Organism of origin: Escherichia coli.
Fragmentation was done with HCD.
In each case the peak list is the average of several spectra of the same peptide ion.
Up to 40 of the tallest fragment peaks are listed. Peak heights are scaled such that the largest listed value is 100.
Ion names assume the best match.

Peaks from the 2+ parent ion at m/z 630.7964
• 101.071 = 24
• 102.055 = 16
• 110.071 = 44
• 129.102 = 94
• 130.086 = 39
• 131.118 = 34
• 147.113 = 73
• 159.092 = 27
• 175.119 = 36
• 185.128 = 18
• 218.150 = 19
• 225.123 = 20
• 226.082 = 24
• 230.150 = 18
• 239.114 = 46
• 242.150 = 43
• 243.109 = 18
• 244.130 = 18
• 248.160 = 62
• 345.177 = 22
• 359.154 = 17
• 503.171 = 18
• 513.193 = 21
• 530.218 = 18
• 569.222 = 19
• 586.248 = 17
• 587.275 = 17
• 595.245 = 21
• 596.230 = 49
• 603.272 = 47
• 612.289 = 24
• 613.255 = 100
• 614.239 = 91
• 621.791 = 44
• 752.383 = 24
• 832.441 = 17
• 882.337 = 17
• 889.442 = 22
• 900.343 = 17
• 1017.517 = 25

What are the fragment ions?
147.11 is y1 +K | 248.16 is y2 +T | 752.38 is y6 | 889.44 is y7 +H | 900.34 is b7 | 129.10 is y1-H2O | 130.09 is y1-NH3 | 230.15 is y2-H2O | 226.08 is b2-H2O | 882.34 is b7-H2O | 102.06 is a1 | 621.79 is prec-H2O(2+) | 101.07 is imm Q | 110.07 is imm H

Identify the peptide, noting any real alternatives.
ENQHFDEITK [confident]